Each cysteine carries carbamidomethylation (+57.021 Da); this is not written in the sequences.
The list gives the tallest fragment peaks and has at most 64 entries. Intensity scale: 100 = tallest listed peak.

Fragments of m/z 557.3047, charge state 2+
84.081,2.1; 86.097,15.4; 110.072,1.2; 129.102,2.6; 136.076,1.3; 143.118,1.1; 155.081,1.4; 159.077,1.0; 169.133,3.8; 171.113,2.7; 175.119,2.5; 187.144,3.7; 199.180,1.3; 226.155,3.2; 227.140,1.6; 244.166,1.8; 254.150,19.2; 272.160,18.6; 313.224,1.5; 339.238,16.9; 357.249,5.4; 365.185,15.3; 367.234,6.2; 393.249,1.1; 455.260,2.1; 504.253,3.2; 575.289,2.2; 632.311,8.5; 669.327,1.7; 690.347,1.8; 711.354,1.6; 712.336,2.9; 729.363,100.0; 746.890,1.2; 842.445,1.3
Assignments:
* 86.097 = immonium L/I
* 143.118 = a2
* 155.081 = internal PG
* 159.077 = internal GT
* 171.113 = b2
* 175.119 = y1
* 244.166 = a3
* 254.150 = b3-H2O
* 272.160 = b3
* 365.185 = y8^2+
* 367.234 = b4-H2O
* 504.253 = y5
* 575.289 = y6
* 632.311 = y7
* 711.354 = y8-H2O
* 712.336 = y8-NH3
* 729.363 = y8
* 842.445 = y9
Proposed peptide: LGTIPGAGGSQR [0.99]
Modifications: none; Monoisotopic mass: 1112.5938 Da; Bond coverage: 7 of 11; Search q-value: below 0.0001; Stretches of unproven order: L1-G2, G8-Q11

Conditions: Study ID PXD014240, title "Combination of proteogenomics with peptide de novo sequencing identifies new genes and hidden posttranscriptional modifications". The sample was sourced from Sordaria macrospora. Conditions of this sample: strain: R19027 (wild type); genotype: wild type; genome: PRJNA391581; material: mycelium; time: 7 days; medium: BMM liquid medium; method: trypsin digestion, pH 8. Proteolysis: trypsin.